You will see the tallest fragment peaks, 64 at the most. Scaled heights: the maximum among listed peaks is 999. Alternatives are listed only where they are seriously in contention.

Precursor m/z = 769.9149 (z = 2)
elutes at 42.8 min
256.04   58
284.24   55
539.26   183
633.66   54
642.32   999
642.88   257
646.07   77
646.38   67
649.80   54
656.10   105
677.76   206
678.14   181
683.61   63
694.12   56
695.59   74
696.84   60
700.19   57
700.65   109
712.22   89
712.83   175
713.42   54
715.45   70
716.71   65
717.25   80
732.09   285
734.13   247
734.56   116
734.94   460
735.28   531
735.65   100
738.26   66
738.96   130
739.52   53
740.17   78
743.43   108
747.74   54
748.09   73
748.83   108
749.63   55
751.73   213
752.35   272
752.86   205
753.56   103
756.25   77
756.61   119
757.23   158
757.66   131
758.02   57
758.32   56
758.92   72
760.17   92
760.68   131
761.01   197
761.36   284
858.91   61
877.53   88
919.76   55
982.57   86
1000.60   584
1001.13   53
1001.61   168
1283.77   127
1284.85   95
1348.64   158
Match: SPAPGEPPFIKVGDK
Estimated confidence: 90%
Modifications: none
Chemical formula: C71H111N17O21
Matched intensity: 28%
Precursor neutral mass: 1537.815 Da
Ion assignments:
256.04   58 = b3
284.24   55 = ?
539.26   183 = b6
633.66   54 = ?
642.32   999 = y12++
642.88   257 = ?
646.07   77 = ?
646.38   67 = ?
649.80   54 = ?
656.10   105 = ?
677.76   206 = y13++
678.14   181 = ?
683.61   63 = ?
694.12   56 = ?
695.59   74 = ?
696.84   60 = ?
700.19   57 = ?
700.65   109 = ?
712.22   89 = ?
712.83   175 = ?
713.42   54 = ?
715.45   70 = b8-H2O
716.71   65 = ?
717.25   80 = ?
732.09   285 = ?
734.13   247 = ?
734.56   116 = ?
734.94   460 = ?
735.28   531 = ?
735.65   100 = ?
738.26   66 = ?
738.96   130 = ?
739.52   53 = ?
740.17   78 = ?
743.43   108 = ?
747.74   54 = ?
748.09   73 = ?
748.83   108 = ?
749.63   55 = ?
751.73   213 = ?
752.35   272 = ?
752.86   205 = ?
753.56   103 = ?
756.25   77 = ?
756.61   119 = ?
757.23   158 = ?
757.66   131 = ?
758.02   57 = ?
758.32   56 = ?
758.92   72 = ?
760.17   92 = ?
760.68   131 = ?
761.01   197 = parent-H2O++
761.36   284 = ?
858.91   61 = ?
877.53   88 = ?
919.76   55 = ?
982.57   86 = y9-H2O
1000.60   584 = y9
1001.13   53 = ?
1001.61   168 = ?
1283.77   127 = y12
1284.85   95 = y12 13C
1348.64   158 = ?

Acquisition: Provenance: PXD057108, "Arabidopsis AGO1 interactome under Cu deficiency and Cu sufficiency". The sample originates from Arabidopsis thaliana. Sample details: strain: Col-0; material: seedlings; time: 12 days growth; extract: Strep-Tactin affinity purification of TST-AGO1 complexes. The digesting enzyme was trypsin. Instrument and fragmentation method: Orbitrap Fusion, CID. Fragment tolerance: 0.5 m/z.